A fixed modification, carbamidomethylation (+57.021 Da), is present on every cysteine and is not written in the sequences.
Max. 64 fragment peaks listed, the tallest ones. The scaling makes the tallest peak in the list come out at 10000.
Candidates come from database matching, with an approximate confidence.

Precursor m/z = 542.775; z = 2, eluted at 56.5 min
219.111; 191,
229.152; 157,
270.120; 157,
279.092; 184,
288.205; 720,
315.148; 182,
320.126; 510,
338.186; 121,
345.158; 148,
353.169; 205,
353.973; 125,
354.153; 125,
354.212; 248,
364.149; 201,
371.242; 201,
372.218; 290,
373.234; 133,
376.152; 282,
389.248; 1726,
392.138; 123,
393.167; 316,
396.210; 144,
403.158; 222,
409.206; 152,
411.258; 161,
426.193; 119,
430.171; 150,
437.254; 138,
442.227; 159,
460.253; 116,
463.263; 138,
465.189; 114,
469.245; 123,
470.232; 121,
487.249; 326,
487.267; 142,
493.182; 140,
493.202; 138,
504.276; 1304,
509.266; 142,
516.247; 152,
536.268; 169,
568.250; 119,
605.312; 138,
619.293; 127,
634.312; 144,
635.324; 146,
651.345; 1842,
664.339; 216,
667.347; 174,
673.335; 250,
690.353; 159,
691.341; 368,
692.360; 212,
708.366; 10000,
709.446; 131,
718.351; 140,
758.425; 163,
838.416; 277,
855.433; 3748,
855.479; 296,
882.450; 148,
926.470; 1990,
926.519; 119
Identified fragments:
ion	m/z
y2 +LR	288.205
y3 +T	389.248
y4 +D	504.276
y5 +F	651.345
y6 +G	708.366
y7 +F	855.433
y8 +A	926.470
y3-18	371.242
y4-17	487.249
y5-17	634.312
y6-18	690.353
y6-17	691.341
int AF	219.111
int FDT	364.149
Rank 1: GTAFGFDTLR (confident, 99%)
Modified residues: none | Calculated mass: 1083.5349 Da | Intensity explained: 72% | Cleavages seen: 7 of 9 | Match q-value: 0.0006 | Source protein: Transferrin (Q8AUQ3) | Measured neutral mass: 1083.535 Da | Residues the ladder does not order: G1-T2, L9-R10

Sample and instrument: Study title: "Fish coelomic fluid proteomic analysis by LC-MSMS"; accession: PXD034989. Cleaved with trypsin. Instrument: timsTOF Pro.